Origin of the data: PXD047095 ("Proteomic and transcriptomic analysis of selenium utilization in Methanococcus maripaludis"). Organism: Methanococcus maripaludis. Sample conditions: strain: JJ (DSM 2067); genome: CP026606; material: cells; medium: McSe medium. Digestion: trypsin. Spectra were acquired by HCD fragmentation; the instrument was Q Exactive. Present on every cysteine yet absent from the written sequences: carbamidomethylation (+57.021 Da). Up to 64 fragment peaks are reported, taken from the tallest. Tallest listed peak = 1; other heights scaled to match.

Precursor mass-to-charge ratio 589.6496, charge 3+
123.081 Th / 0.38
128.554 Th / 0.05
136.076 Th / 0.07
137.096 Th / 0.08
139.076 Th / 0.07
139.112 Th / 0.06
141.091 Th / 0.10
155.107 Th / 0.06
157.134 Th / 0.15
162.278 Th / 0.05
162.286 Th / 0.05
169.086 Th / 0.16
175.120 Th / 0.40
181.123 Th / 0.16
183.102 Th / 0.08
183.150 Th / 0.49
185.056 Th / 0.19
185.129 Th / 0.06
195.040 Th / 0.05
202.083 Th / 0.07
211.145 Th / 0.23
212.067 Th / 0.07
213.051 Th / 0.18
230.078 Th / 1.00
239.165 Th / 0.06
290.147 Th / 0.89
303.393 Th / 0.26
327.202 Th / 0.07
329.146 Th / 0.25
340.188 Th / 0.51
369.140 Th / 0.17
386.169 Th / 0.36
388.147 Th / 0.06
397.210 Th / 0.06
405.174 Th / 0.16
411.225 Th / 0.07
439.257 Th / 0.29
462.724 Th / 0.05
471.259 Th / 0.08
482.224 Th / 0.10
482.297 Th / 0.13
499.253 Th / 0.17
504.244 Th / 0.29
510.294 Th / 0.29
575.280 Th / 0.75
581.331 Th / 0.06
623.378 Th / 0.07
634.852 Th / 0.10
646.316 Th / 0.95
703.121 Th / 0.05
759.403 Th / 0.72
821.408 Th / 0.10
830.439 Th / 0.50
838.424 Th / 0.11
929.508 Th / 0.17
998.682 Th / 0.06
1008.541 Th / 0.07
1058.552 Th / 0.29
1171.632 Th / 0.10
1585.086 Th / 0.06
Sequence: DNVGIPIEVAIAAVDDR (confidence 99%)
Modified residues: none
Molecular formula: C76H127N21O27
Theoretical neutral mass: 1765.9210 Da
Precursor error: +3.4 ppm
Share of listed intensity explained: 80%
Backbone bonds with an ion: 15 of 16
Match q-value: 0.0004
Precursor neutral mass: 1765.927 Da
Stretches of unproven order: D1-N2
Peak labels:
123.081 Th / 0.38 <n/a>
128.554 Th / 0.05 <n/a>
136.076 Th / 0.07 <n/a>
137.096 Th / 0.08 <n/a>
139.076 Th / 0.07 <n/a>
139.112 Th / 0.06 <n/a>
141.091 Th / 0.10 <n/a>
155.107 Th / 0.06 <n/a>
157.134 Th / 0.15 <int. AI-CO>
162.278 Th / 0.05 <n/a>
162.286 Th / 0.05 <n/a>
169.086 Th / 0.16 <n/a>
175.120 Th / 0.40 <y1>
181.123 Th / 0.16 <n/a>
183.102 Th / 0.08 <n/a>
183.150 Th / 0.49 <int. IP-CO>
185.056 Th / 0.19 <n/a>
185.129 Th / 0.06 <int. AI>
195.040 Th / 0.05 <n/a>
202.083 Th / 0.07 <a2>
211.145 Th / 0.23 <int. IP>
212.067 Th / 0.07 <b2-H2O>
213.051 Th / 0.18 <b2-NH3>
230.078 Th / 1.00 <b2>
239.165 Th / 0.06 <n/a>
290.147 Th / 0.89 <y2>
303.393 Th / 0.26 <n/a>
327.202 Th / 0.07 <int. AIAA>
329.146 Th / 0.25 <b3>
340.188 Th / 0.51 <int. PIE>
369.140 Th / 0.17 <b4-NH3>
386.169 Th / 0.36 <b4>
388.147 Th / 0.06 <y3-NH3>
397.210 Th / 0.06 <n/a>
405.174 Th / 0.16 <y3>
411.225 Th / 0.07 <n/a>
439.257 Th / 0.29 <int. PIEV>
462.724 Th / 0.05 <n/a>
471.259 Th / 0.08 <a5>
482.224 Th / 0.10 <b5-NH3>
482.297 Th / 0.13 <n/a>
499.253 Th / 0.17 <b5>
504.244 Th / 0.29 <y4>
510.294 Th / 0.29 <int. PIEVA>
575.280 Th / 0.75 <y5>
581.331 Th / 0.06 <n/a>
623.378 Th / 0.07 <int. PIEVAI>
634.852 Th / 0.10 <y12++>
646.316 Th / 0.95 <y6>
703.121 Th / 0.05 <n/a>
759.403 Th / 0.72 <y7>
821.408 Th / 0.10 <b8-NH3>
830.439 Th / 0.50 <y8>
838.424 Th / 0.11 <n/a>
929.508 Th / 0.17 <y9>
998.682 Th / 0.06 <n/a>
1008.541 Th / 0.07 <b10>
1058.552 Th / 0.29 <y10>
1171.632 Th / 0.10 <y11>
1585.086 Th / 0.06 <n/a>